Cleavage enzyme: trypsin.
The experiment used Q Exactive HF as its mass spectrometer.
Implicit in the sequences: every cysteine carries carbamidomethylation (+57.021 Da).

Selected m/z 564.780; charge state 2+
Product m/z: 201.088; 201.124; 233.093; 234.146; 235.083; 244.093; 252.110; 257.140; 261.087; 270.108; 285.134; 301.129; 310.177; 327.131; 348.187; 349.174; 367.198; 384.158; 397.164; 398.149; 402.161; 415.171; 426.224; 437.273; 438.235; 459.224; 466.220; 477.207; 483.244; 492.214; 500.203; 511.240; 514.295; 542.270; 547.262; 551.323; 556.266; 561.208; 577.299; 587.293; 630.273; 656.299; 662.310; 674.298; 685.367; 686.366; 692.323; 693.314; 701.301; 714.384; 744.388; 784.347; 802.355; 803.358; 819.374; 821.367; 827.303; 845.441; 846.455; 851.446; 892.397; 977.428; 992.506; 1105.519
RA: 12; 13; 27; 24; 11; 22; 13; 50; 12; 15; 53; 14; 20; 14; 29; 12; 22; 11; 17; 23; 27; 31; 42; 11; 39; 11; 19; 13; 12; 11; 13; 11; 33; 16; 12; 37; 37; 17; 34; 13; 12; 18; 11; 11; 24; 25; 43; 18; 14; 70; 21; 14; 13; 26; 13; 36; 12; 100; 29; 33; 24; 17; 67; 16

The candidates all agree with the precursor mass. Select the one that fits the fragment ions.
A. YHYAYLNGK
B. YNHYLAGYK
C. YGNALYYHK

Answer: B
Count the b and y ions that match: 2 for A, 10 for B and 1 for C.

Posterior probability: 0.99
Peak assignments: 261.087 b2-NH3, 310.177 y2, 367.198 y3, 397.164 b3-H2O, 398.149 b3-NH3, 415.171 b3, 426.224 y7^2+, 438.235 y4, 483.244 y8^2+, 551.323 y5, 556.266 precursor-NH3^2+, 561.208 b4-NH3, 674.298 b5-NH3, 714.384 y6, 802.355 b7-NH3, 819.374 b7, 851.446 y7